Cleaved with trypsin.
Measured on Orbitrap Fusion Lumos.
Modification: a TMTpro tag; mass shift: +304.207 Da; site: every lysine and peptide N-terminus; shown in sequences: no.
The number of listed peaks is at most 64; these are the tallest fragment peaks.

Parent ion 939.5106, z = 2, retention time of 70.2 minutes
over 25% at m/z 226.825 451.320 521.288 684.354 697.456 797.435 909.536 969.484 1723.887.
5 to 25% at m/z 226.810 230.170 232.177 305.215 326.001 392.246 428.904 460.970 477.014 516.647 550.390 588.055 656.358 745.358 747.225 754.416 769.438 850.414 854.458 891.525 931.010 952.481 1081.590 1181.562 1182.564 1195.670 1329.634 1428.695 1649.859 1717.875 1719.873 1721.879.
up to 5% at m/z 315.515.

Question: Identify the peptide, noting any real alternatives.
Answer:
  SEYLGDPDFVK (99%)

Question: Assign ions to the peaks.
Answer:
tag ion: 305.215
b1: 392.246
y1: 451.320
b2: 521.288
y2: 550.390
a3: 656.358
b3: 684.354
y3: 697.456
a4: 769.438
b4: 797.435
b5: 854.458
y5-H2O: 891.525
y5: 909.536
b6: 969.484
y7: 1081.590
b8: 1181.562

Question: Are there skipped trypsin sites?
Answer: Missed cleavages: none.

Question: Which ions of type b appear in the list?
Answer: b1, b2, b3, b4, b5, b6 and b8.